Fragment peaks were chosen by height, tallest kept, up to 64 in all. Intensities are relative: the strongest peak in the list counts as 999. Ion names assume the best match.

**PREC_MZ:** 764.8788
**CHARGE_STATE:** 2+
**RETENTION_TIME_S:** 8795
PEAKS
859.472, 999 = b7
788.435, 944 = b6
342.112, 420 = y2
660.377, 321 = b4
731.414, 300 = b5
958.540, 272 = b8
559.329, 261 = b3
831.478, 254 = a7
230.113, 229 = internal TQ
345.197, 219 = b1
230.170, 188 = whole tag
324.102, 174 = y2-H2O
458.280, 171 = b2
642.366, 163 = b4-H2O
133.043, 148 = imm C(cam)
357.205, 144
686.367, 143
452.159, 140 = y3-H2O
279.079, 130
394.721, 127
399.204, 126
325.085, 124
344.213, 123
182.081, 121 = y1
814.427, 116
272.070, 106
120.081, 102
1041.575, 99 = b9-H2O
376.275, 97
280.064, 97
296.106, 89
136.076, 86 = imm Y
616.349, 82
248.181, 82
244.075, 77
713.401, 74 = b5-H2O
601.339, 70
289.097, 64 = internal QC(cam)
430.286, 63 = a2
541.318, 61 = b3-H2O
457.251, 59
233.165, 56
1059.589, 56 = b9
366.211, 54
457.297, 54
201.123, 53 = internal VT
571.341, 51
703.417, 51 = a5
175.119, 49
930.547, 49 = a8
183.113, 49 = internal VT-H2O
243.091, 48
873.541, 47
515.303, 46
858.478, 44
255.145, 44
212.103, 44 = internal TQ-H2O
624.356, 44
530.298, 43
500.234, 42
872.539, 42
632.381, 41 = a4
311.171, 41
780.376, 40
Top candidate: (tmt)-DLTTAGAVTQC(cam)Y
How sure: very strong
Modifications: a TMT 6/10/11-plex tag on the N-terminus and carbamidomethylation on C11 | Calculated mass: 1527.7442 Da | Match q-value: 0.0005 | Protein's organism: Homo sapiens

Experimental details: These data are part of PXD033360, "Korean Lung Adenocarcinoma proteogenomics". Taxonomy: Homo sapiens. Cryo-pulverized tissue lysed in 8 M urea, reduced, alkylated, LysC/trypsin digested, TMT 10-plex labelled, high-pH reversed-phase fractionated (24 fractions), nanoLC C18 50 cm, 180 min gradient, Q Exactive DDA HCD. The sample: material: lung tissue; clinical group: never-smoker lung adenocarcinoma without EGFR or ALK alteration; extract: tryptic peptides, high-pH reversed-phase fraction, global proteome; fraction: 9. Digestion enzyme: trypsin. Acquired on Q Exactive with HCD.